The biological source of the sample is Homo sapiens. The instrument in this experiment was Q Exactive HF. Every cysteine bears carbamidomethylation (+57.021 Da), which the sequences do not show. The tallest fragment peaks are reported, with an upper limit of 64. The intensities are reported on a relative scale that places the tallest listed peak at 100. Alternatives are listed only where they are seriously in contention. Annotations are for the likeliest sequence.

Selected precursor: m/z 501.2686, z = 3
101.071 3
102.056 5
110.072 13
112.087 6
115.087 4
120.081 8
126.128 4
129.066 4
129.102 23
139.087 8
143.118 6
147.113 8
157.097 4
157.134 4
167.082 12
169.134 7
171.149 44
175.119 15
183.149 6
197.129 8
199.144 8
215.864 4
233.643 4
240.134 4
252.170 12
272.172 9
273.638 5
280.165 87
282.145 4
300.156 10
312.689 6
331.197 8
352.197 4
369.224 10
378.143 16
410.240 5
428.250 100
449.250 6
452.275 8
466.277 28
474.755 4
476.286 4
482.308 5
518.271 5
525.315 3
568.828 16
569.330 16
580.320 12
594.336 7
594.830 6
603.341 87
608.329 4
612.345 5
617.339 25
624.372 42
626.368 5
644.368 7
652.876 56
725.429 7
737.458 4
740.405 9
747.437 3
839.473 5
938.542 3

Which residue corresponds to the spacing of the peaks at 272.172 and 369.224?
That is a gap of 97.052, so it matches proline (P) (residue mass 97.053).

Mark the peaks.
175.12 (y1) | 272.17 (y2) | 369.22 (y3) | 466.28 (y4) | 233.64 (y4²⁺) | 580.32 (y5) | 525.32 (y9²⁺) | 568.83 (y10²⁺) | 199.14 (b2) | 352.20 (y3-NH3) | 449.25 (y4-NH3) | 603.34 (y11-H3PO4²⁺) | 652.88 (y12-H3PO4²⁺) | 612.35 (b6-H3PO4) | 725.43 (b7-H3PO4) | 938.54 (b9-H3PO4) | 171.15 (a2) | 112.09 (immonium R-NH3) | 569.33 (y10²⁺ isotope)

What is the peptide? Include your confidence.
* VVS[+79.9663]STRLVNPPPR, 98%

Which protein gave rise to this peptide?
Poly(A) polymerase alpha (PAPOLA, P51003), residues 615 to 627.